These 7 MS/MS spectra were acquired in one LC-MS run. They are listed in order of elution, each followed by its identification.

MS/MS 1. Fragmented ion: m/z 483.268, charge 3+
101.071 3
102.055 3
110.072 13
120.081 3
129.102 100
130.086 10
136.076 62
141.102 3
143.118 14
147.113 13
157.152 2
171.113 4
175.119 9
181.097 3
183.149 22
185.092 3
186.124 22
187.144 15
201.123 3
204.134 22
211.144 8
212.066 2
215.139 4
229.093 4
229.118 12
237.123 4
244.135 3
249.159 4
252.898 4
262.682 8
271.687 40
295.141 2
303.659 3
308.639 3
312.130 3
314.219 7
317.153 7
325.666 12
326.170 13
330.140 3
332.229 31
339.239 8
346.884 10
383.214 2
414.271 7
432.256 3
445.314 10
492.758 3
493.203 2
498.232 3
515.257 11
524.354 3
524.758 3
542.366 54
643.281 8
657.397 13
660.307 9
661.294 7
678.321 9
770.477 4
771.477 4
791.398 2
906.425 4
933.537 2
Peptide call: GKNNTYLDPIKGK (high)
Bonds covered: 9 of 12
Organism: Aliivibrio salmonicida
Ions assigned:
* 129.102 = y1-H2O
* 130.086 = y1-NH3
* 136.076 = immonium Y
* 147.113 = y1
* 183.149 = int. PI-CO
* 186.124 = b2
* 201.123 = int. LD-CO
* 204.134 = y2
* 211.144 = int. PI
* 229.093 = int. NN
* 229.118 = int. LD
* 271.687 = y5²⁺
* 312.130 = int. NNT-H2O
* 314.219 = y3-H2O
* 326.170 = int. LDP
* 330.140 = int. NNT
* 332.229 = y3
* 339.239 = int. PIK
* 445.314 = y4
* 493.203 = int. NNTY
* 498.232 = b5-NH3
* 515.257 = b5
* 542.366 = y5
* 657.397 = y6
* 660.307 = b6-H2O
* 661.294 = b6-NH3
* 678.321 = b6
* 770.477 = y7
* 791.398 = b7
* 906.425 = b8
* 933.537 = y8

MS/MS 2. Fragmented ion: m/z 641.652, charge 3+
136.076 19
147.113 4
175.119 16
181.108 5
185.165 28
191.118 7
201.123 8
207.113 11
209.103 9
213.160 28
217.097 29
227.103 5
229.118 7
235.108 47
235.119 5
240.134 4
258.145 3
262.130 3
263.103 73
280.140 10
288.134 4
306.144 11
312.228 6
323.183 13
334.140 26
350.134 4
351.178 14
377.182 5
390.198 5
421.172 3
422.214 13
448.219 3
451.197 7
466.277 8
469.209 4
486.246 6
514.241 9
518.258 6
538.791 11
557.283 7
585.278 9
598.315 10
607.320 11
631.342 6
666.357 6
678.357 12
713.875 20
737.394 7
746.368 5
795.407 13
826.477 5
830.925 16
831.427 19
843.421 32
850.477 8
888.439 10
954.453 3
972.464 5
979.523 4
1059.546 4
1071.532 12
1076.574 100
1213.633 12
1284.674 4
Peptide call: FDAYAAAHPELAAEYKR (high)
Bonds covered: 14 of 16
Organism: Aliivibrio salmonicida
Ions assigned:
* 136.076 = immonium Y
* 175.119 = y1
* 181.108 = int. AH-CO
* 209.103 = int. AH
* 227.103 = int. PE
* 235.108 = a2
* 235.119 = int. HP
* 263.103 = b2
* 280.140 = int. AAH
* 306.144 = a3
* 334.140 = b3
* 350.134 = int. DAY
* 351.178 = int. AAAH
* 377.182 = int. AYAA
* 421.172 = int. DAYA
* 466.277 = y3
* 538.791 = y9²⁺
* 598.315 = y10-H2O²⁺
* 607.320 = y10²⁺
* 666.357 = y5
* 678.357 = y12²⁺
* 713.875 = y13²⁺
* 737.394 = y6
* 795.407 = y14²⁺
* 830.925 = y15²⁺
* 831.427 = y15²⁺ M+1
* 850.477 = y7
* 888.439 = y16²⁺
* 979.523 = y8
* 1059.546 = y9-NH3
* 1076.574 = y9
* 1213.633 = y10
* 1284.674 = y11

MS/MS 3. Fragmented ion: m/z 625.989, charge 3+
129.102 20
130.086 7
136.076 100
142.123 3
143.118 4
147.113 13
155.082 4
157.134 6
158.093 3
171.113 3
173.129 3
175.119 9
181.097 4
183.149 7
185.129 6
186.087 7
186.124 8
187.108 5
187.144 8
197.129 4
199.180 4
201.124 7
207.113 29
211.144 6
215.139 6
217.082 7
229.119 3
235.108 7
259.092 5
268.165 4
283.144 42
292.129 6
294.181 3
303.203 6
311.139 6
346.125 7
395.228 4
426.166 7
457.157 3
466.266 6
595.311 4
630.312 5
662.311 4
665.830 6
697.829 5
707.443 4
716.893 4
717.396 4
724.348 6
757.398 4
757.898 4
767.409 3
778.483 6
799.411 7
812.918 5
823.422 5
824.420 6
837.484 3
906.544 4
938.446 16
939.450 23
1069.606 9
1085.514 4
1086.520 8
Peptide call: AYQSEEVYQAALKTFK (high)
Bonds covered: 9 of 15
Organism: Aliivibrio salmonicida
Ions assigned:
* 129.102 = y1-H2O
* 130.086 = y1-NH3
* 136.076 = immonium Y
* 147.113 = y1
* 207.113 = a2
* 235.108 = b2
* 294.181 = y2
* 346.125 = int. SEE
* 395.228 = y3
* 707.443 = y6
* 757.398 = y13²⁺
* 757.898 = y13²⁺ M+1
* 778.483 = y7
* 812.918 = y14-NH3²⁺
* 906.544 = y8
* 1069.606 = y9
Probable co-eluting peptide: YFDVEEYGVK (2+), giving y3 303.203, b2 311.139, b3 426.166, y4 466.266, y5 595.311, y6 724.348, y7 823.422, y8 938.446, y9 1085.514

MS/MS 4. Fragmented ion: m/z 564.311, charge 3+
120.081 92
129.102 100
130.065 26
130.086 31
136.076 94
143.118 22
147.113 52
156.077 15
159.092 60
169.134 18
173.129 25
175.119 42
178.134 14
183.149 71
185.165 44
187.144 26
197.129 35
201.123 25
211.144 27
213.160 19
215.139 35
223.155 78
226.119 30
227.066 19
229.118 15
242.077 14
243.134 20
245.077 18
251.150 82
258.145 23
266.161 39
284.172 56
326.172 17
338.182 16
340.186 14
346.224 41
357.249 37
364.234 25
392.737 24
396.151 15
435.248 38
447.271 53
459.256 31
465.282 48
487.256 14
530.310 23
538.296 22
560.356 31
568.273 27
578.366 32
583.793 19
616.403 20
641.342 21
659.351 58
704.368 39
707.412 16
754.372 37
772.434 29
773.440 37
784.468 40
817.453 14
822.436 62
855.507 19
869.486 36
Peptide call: HILTIEDPIEFVHK (high)
Bonds covered: 11 of 13
Organism: Aliivibrio salmonicida
Ions assigned:
* 120.081 = immonium F
* 129.102 = y1-H2O
* 130.086 = y1-NH3
* 147.113 = y1
* 183.149 = int. PI-CO
* 187.144 = int. LT-CO
* 197.129 = int. LT-H2O
* 211.144 = int. PI
* 215.139 = int. LT
* 223.155 = a2
* 227.066 = int. ED-H2O
* 243.134 = int. IE
* 245.077 = int. ED
* 251.150 = b2
* 266.161 = y2-H2O
* 284.172 = y2
* 326.172 = int. DPI
* 340.186 = int. PIE
* 346.224 = b3-H2O
* 364.234 = b3
* 435.248 = y7²⁺
* 447.271 = b4-H2O
* 465.282 = b4
* 487.256 = int. PIEF
* 530.310 = y4
* 560.356 = b5-H2O
* 578.366 = b5
* 641.342 = y5-H2O
* 659.351 = y5
* 707.412 = b6
* 772.434 = y6
* 822.436 = b7
* 869.486 = y7

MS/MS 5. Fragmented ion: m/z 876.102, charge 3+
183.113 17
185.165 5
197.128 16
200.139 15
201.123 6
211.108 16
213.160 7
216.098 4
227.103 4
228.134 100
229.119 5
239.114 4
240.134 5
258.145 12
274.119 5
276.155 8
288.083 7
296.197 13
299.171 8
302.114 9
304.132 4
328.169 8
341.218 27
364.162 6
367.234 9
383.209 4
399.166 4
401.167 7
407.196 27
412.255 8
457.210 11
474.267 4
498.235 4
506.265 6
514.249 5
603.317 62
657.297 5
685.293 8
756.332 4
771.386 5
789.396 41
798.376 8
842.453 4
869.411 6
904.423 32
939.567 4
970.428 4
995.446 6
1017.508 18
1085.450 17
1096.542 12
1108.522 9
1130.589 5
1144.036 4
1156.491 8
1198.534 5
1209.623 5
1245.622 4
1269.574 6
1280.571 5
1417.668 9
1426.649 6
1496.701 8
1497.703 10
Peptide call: LNIAPEHTGYIGDDLIDWPVMEK (high)
Bonds covered: 14 of 22
Organism: Aliivibrio salmonicida
Ions assigned:
* 197.128 = int. PV
* 200.139 = a2
* 201.123 = int. DL-CO
* 211.108 = b2-NH3
* 227.103 = int. PE
* 228.134 = b2
* 229.119 = int. DL
* 239.114 = int. HT
* 258.145 = y2-H2O
* 274.119 = int. DW-CO
* 276.155 = y2
* 288.083 = int. GDD
* 299.171 = int. NIA
* 302.114 = int. DW
* 328.169 = int. PVM
* 341.218 = b3
* 364.162 = int. PEH
* 383.209 = int. WPV
* 399.166 = int. DWP
* 401.167 = int. IGDD
* 407.196 = y3
* 412.255 = b4
* 457.210 = int. PVME
* 498.235 = int. DWPV
* 506.265 = y4
* 514.249 = int. WPVM
* 603.317 = y5
* 685.293 = int. PEHTGY
* 771.386 = y6-H2O
* 789.396 = y6
* 904.423 = y7
* 1017.508 = y8
* 1096.542 = b10
* 1130.589 = y9
* 1209.623 = b11
* 1245.622 = y10
* 1417.668 = y12
* 1496.701 = b14
* 1497.703 = b14 M+1

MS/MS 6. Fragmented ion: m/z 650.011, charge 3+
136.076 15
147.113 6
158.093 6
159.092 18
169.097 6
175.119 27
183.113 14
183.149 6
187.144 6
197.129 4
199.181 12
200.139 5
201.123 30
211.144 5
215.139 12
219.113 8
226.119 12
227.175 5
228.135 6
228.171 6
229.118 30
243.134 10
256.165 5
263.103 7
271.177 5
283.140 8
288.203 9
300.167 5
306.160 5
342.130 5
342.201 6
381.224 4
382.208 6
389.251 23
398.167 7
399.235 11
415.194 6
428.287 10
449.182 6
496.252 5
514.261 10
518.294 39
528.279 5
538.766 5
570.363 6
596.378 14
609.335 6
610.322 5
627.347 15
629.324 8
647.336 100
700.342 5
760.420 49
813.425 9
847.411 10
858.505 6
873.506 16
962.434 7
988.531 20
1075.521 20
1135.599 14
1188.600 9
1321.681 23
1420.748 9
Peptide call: IDGNKVWFDLIEETLR (high)
Bonds covered: 12 of 15
Organism: Aliivibrio salmonicida
Ions assigned:
* 158.093 = y1-NH3
* 159.092 = immonium W
* 175.119 = y1
* 187.144 = int. TL-CO
* 197.129 = int. TL-H2O
* 199.181 = int. LI-CO
* 201.123 = a2
* 215.139 = int. TL
* 227.175 = int. LI
* 228.171 = int. KV
* 229.118 = b2
* 243.134 = int. IE
* 263.103 = int. FD
* 271.177 = y2-NH3
* 288.203 = y2
* 300.167 = int. GNK
* 342.201 = int. DLI
* 389.251 = y3
* 399.235 = int. GNKV
* 415.194 = int. DGNK
* 449.182 = int. WFD
* 518.294 = y4
* 528.279 = b5
* 609.335 = b6-H2O
* 610.322 = b6-NH3
* 627.347 = b6
* 629.324 = y5-H2O
* 647.336 = y5
* 760.420 = y6
* 813.425 = b7
* 873.506 = y7
* 988.531 = y8
* 1075.521 = b9
* 1135.599 = y9
* 1188.600 = b10
* 1321.681 = y10
* 1420.748 = y11

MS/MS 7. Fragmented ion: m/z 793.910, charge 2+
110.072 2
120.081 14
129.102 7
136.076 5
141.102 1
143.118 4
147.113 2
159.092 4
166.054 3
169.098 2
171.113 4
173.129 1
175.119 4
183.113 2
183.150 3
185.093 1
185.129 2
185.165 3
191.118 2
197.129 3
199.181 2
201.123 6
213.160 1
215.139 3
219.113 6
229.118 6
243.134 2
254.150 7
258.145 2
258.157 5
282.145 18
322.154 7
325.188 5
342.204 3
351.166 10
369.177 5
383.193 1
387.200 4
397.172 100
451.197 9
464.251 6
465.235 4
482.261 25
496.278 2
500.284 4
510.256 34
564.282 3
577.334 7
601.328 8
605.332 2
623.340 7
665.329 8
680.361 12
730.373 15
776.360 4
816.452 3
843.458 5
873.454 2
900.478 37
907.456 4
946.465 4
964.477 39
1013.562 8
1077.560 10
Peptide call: [-17.0265]-QGLDLLGIETLERM[+15.9949] (high)
Bonds covered: 10 of 13
Organism: Aliivibrio salmonicida
Ions assigned:
* 143.118 = int. GL-CO
* 166.054 = y1
* 171.113 = int. GL
* 197.129 = int. TL-H2O
* 201.123 = int. LD-CO
* 215.139 = int. TL
* 229.118 = int. LD
* 243.134 = int. IE
* 254.150 = a3
* 258.157 = y2-CH4SO
* 282.145 = b3
* 322.154 = y2
* 342.204 = int. LDL
* 369.177 = a4
* 387.200 = y3-CH4SO
* 397.172 = b4
* 451.197 = y3
* 482.261 = a5
* 500.284 = y4-CH4SO
* 510.256 = b5
* 564.282 = y4
* 601.328 = y5-CH4SO
* 605.332 = b6-H2O
* 623.340 = b6
* 665.329 = y5
* 680.361 = b7
* 730.373 = y6-CH4SO
* 776.360 = y6-H2O
* 843.458 = y7-CH4SO
* 900.478 = y8-CH4SO
* 907.456 = y7
* 946.465 = y8-H2O
* 964.477 = y8
* 1013.562 = y9-CH4SO
* 1077.560 = y9

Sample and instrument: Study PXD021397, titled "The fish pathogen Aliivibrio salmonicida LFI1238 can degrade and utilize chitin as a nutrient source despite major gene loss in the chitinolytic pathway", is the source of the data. The sample derives from Aliivibrio salmonicida LFI1238. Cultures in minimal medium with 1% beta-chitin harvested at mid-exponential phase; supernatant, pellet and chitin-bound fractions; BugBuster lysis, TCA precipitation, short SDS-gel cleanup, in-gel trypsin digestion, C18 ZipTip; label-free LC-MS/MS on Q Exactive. Digest: trypsin. The spectra come from Q Exactive, and fragmentation was by HCD.